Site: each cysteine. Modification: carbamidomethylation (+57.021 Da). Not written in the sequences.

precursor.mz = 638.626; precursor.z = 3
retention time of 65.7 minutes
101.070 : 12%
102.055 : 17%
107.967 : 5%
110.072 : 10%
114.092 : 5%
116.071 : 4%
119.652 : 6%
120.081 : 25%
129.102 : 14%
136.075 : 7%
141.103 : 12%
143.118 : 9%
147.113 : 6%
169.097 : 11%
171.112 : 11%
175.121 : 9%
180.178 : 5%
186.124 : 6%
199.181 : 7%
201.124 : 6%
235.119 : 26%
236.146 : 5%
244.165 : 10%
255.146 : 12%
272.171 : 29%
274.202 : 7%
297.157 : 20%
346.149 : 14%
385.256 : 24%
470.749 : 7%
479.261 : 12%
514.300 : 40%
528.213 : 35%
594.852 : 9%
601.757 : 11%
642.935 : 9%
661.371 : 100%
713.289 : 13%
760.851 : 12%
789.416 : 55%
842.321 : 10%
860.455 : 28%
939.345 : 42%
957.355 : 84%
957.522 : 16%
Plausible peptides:
  HPEFSDEDPAQFELPR	confident, 99%
Molecular formula: C85H120N22O29
Theoretical neutral mass: 1912.8592 Da
Explained intensity: 77%
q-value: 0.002
From protein: Dynein heavy chain at 62B (Dhc62B, Q7KVA7)
Observed mass: 1912.856 Da
Order not shown by the fragments: H1-P2, E3-D6
Interpreted peaks:
  101.070 imm. Q
  102.055 imm. E
  110.072 imm. H
  120.081 imm. F
  141.103 int PA-CO
  169.097 int PA
  175.121 y1
  235.119 b2
  255.146 y2-NH3
  272.171 y2
  297.157 int PAQ
  346.149 b3-H2O
  385.256 y3
  470.749 y8-NH3(2+)
  479.261 y8(2+)
  514.300 y4
  661.371 y5
  713.289 b6
  789.416 y6
  842.321 b7
  860.455 y7
  939.345 b8-H2O
  957.355 b8
  957.522 y8

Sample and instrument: This sample is of Drosophila melanogaster origin. Sample conditions: strain: w1118; material: sperm from seminal vesicles; time: 7 days old; medium: cornmeal medium. The proteins had been digested by trypsin. These spectra were measured on Q Exactive.